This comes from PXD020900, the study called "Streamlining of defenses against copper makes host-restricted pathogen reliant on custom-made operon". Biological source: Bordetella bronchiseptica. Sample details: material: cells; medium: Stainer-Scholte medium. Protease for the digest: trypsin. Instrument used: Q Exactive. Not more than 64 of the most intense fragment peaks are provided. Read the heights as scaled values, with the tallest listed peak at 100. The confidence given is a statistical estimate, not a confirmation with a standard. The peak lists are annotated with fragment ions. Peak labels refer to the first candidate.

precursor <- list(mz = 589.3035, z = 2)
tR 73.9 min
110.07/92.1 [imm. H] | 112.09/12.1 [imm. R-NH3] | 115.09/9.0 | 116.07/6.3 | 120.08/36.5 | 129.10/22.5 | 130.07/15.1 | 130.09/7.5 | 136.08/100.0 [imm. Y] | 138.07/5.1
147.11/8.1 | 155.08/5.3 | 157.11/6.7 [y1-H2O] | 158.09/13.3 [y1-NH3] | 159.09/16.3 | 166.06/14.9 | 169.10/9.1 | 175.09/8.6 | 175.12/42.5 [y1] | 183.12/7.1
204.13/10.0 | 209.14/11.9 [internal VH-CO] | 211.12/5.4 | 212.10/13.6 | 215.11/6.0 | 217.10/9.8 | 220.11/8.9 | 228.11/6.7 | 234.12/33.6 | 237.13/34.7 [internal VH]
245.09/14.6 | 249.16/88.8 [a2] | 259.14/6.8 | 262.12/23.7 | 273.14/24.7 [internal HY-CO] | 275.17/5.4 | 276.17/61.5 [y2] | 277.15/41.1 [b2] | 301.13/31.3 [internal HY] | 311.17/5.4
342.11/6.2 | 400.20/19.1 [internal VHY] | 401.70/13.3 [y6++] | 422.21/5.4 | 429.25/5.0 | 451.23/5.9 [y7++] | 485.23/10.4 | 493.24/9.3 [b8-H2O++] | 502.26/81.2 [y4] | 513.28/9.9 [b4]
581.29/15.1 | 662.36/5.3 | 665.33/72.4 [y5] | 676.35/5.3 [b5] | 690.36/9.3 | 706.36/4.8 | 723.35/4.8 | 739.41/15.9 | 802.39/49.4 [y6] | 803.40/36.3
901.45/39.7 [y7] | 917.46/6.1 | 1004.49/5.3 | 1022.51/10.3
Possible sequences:
1) YIVHYPETR (confidence 0.99)
Monoisotopic mass: 1176.5928 Da | Error: -0.3 ppm | Share of listed intensity explained: 65% | Bonds covered: 6 of 8 | Stretches of unproven order: Y1-I2, P6-E7